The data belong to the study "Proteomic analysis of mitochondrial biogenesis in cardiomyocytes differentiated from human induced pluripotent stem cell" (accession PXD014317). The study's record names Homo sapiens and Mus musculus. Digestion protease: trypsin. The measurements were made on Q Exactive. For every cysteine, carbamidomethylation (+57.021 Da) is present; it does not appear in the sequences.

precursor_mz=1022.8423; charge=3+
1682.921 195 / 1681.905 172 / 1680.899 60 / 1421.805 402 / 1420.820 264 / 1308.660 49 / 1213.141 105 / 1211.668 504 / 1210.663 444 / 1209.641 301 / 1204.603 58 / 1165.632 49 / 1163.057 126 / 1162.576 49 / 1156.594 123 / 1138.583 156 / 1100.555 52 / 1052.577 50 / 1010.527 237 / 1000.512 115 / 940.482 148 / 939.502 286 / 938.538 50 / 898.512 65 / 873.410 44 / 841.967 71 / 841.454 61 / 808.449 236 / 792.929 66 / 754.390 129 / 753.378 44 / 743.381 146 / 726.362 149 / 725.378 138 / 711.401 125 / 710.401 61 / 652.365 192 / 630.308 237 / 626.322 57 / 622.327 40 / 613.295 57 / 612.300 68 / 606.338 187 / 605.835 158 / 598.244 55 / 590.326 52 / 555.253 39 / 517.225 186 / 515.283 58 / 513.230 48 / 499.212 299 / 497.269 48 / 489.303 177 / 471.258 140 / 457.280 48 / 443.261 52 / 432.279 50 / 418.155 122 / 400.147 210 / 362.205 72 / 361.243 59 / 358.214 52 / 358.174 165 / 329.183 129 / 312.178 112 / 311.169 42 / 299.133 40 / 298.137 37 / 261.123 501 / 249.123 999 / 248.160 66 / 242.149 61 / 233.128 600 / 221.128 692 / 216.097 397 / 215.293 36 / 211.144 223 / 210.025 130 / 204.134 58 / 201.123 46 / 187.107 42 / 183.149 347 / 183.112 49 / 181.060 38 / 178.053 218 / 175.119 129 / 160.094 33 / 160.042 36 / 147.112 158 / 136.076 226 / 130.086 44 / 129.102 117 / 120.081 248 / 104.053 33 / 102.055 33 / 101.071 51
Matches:
1) DSNTVLLPSNPSDVTSMVAQAMGVYGALTK (confidence 99%)
PTMs: none; Monoisotopic mass: 3065.5049 Da; Mass error: +0.0 ppm; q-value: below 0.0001; Protein: Stomatin-like protein 2, mitochondrial (Stoml2, Q99JB2); Taxon: Mus musculus; Measured neutral mass: 3065.505 Da; Residues whose order the peaks leave open: D1-T4, P8-P11, S12-V18, A19-Q20, G23-V24
Peak identities: 147.112 is y1+, 248.160 is y2+, 361.243 is y3+, 432.279 is y4+, 489.303 is y5+, 652.365 is y6+, 808.449 is y8+, 939.502 is y9+, 1010.527 is y10+, 1209.641 is y12+, 1162.576 is y23++, 418.155 is b4+, 517.225 is b5+, 630.308 is b6+, 743.381 is b7+, 1138.583 is b11+, 129.102 is y1-H2O+, 130.086 is y1-NH3+, 400.147 is b4-H2O+, 499.212 is b5-H2O+, 612.300 is b6-H2O+, 725.378 is b7-H2O+, 726.362 is b7-NH3+, 242.149 is int. GAL, 299.133 is int. PSN, 598.244 is int. PSNPSD, 101.071 is immonium Q, 104.053 is immonium M, 136.076 is immonium Y